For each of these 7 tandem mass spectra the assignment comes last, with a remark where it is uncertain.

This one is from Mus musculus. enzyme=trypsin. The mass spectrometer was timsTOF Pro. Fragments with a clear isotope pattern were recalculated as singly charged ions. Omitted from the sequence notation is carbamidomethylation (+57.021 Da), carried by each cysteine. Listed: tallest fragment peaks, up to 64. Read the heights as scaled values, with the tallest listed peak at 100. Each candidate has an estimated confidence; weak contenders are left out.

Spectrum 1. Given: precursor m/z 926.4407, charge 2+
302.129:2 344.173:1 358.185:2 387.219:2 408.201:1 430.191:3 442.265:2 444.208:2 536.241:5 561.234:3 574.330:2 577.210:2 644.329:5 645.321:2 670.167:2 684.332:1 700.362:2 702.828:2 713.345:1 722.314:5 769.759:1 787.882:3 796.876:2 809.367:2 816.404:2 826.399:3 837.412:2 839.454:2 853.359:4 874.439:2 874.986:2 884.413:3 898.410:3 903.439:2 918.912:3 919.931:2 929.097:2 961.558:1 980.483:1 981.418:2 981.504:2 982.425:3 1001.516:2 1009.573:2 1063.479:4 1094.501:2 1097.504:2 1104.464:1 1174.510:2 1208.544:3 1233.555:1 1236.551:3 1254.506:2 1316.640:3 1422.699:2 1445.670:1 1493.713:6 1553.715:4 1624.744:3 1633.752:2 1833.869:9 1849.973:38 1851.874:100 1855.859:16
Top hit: NSVEK(+86.04)NLQMWEEMK (prob. 40%)
Observed mass: 1850.867 Da
Identified fragments: [(536.241, "y4"), (722.314, "y5"), (853.359, "y6"), (981.418, "y7"), (1094.501, "y8"), (1208.544, "y9"), (1422.699, "y10"), (430.191, "b4"), (644.329, "b5"), (1316.640, "b10"), (1445.670, "b11"), (702.828, "y10-H2O²⁺"), (1633.752, "y12-NH3"), (981.504, "b8-H2O"), (1851.874, "precursor"), (982.425, "y7 isotope")]

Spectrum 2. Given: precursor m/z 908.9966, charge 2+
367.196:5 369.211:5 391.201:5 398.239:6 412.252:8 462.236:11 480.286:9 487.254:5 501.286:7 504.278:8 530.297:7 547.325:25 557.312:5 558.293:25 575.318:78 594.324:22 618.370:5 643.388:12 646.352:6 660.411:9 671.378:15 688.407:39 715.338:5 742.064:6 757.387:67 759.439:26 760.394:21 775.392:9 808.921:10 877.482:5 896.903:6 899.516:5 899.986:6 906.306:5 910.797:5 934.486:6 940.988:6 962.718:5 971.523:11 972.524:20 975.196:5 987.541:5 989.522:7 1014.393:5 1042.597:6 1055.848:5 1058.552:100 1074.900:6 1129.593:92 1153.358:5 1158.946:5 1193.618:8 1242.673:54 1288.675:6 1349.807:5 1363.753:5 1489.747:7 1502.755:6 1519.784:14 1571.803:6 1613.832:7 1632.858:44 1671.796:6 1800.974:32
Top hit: AILNYIASK(+86.04)YNLYGK (prob. 90%)
Modified residues: hydroxyisobutyrylation on K9
Bond coverage: 12 of 14
Observed mass: 1815.979 Da
Identified fragments: [(367.196, "y3"), (480.286, "y4"), (594.324, "y5"), (757.387, "y6"), (971.523, "y7"), (1058.552, "y8"), (1129.593, "y9"), (1242.673, "y10"), (1519.784, "y12"), (760.394, "y12²⁺"), (1632.858, "y13"), (412.252, "b4"), (575.318, "b5"), (688.407, "b6"), (759.439, "b7"), (1613.832, "b13"), (1502.755, "y12-NH3"), (557.312, "b5-H2O"), (558.293, "b5-NH3"), (671.378, "b6-NH3"), (1042.597, "b9-H2O"), (547.325, "a5"), (660.411, "a6"), (899.986, "precursor-H2O²⁺"), (462.236, "NYIA internal"), (504.278, "ILNY internal")]

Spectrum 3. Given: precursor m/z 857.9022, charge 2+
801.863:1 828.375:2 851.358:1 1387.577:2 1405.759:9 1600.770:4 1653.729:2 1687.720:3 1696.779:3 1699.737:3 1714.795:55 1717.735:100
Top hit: LK(+86.04)SYCNDQSTGDIK (prob. 30%); alternatively LKSYCNDQSTGDIK(+86.04) (prob. 5%)
The peaks do not settle the modification site.
Observed mass: 1713.790 Da
Identified fragments under the best match: [(1387.577, "y12"), (1714.795, "precursor")]

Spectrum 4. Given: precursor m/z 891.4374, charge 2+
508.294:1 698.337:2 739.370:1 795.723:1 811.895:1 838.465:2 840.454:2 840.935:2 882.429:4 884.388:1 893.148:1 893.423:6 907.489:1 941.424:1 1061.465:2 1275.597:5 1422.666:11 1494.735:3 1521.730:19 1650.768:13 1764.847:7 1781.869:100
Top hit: ACHQLHQEGK(+86.04)FVEL (prob. 40%)
Observed mass: 1780.860 Da
Identified fragments: [(907.489, "y7"), (1061.465, "b9"), (1275.597, "b10"), (1422.666, "b11"), (1521.730, "b12"), (1650.768, "b13"), (882.429, "precursor-H2O²⁺"), (1781.869, "precursor")]

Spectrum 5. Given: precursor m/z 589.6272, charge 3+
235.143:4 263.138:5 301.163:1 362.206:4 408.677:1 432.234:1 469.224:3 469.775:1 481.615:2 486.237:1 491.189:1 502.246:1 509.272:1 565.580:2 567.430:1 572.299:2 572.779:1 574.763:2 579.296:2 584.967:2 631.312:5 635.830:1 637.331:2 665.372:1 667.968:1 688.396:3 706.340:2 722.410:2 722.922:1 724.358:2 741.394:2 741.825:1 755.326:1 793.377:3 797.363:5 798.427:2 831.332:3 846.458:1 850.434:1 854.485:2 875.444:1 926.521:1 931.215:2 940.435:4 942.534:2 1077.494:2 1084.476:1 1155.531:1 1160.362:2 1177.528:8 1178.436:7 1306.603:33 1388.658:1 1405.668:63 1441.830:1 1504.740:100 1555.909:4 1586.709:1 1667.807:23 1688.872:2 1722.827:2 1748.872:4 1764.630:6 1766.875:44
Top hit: VYVVGTAHFSDDSK(+86.04)R (prob. 85%)
Modified residues: hydroxyisobutyrylation on K14
Bond coverage: 9 of 14
Observed mass: 1765.860 Da
Identified fragments: [(706.340, "y5"), (793.377, "y6"), (940.435, "y7"), (1077.494, "y8"), (574.763, "y9²⁺"), (1306.603, "y11"), (1405.668, "y12"), (1504.740, "y13"), (1667.807, "y14"), (263.138, "b2"), (362.206, "b3"), (1388.658, "y12-NH3"), (235.143, "a2"), (1766.875, "precursor")]

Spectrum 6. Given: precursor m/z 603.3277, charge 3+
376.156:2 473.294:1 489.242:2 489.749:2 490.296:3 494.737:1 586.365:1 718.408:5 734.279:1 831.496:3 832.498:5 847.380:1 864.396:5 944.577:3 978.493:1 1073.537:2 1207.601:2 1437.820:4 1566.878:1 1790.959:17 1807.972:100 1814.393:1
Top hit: QNQEHNILLDIK(+86.04)TR (prob. 85%)
Modified residues: hydroxyisobutyrylation on K12
Bond coverage: 7 of 13
Observed mass: 1806.961 Da
Identified fragments: [(490.296, "y3"), (718.408, "y5"), (831.496, "y6"), (944.577, "y7"), (586.365, "y9²⁺"), (1437.820, "y11"), (376.156, "b6²⁺"), (864.396, "b7"), (489.242, "b8²⁺"), (734.279, "b6-NH3"), (847.380, "b7-NH3"), (1073.537, "b9-NH3"), (1807.972, "precursor")]

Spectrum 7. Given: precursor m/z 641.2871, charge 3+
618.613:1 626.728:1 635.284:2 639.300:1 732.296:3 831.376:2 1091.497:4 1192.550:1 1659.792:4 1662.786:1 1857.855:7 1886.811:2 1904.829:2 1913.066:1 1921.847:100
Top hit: DM(+15.99)DELKK(+86.04)EVSMDDHK (prob. 20%); alternatively DM(+15.99)DELK(+86.04)KEVSMDDHK (prob. 15%)
The peaks do not settle the modification site.
Observed mass: 1920.839 Da
Identified fragments under the best match: [(732.296, "y6"), (831.376, "y7"), (1659.792, "y13"), (1091.497, "b8"), (639.300, "b10²⁺"), (635.284, "precursor-H2O³⁺"), (1921.847, "precursor")]